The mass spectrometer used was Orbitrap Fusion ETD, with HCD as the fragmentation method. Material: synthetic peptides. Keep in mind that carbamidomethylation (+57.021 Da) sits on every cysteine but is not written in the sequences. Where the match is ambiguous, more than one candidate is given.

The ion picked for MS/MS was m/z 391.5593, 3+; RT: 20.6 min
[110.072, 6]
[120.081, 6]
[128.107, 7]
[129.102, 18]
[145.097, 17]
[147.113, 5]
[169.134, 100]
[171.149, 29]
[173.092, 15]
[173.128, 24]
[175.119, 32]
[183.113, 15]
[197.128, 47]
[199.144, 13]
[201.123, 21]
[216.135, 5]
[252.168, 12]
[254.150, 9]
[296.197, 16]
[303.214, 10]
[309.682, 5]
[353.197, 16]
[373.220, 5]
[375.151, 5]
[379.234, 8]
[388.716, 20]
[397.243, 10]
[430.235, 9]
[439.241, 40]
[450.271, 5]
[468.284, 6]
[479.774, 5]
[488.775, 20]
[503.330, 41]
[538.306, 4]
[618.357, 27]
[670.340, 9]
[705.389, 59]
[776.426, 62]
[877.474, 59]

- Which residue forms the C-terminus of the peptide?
  Arginine (R).

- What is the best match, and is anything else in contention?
  PVVTASDISKR
Estimated probability: 0.99

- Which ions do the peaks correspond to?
  y1: 175.119
y2: 303.214
y4: 503.330
y4²⁺: 252.168
y5: 618.357
y5²⁺: 309.682
y6: 705.389
y6²⁺: 353.197
y7: 776.426
y7²⁺: 388.716
y8: 877.474
y8²⁺: 439.241
y9²⁺: 488.775
y10²⁺: 538.306
b2: 197.128
b3: 296.197
b4: 397.243
b5: 468.284
b7: 670.340
y3-NH3: 373.220
y8-H2O²⁺: 430.235
y9-H2O²⁺: 479.774
b4-H2O: 379.234
b5-H2O: 450.271
a2: 169.134
int(TA-CO): 145.097
int(VV-CO): 171.149
int(TA): 173.092
int(VT-CO): 173.128
int(VT-H2O): 183.113
int(VV): 199.144
int(VT): 201.123
int(SK): 216.135
int(TASD): 375.151

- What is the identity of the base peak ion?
  For m/z 169.134, the assignment is a2: the first 2 residues (PV), charge 1+, minus CO.

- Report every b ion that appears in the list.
  b2, b3, b4, b5 and b7.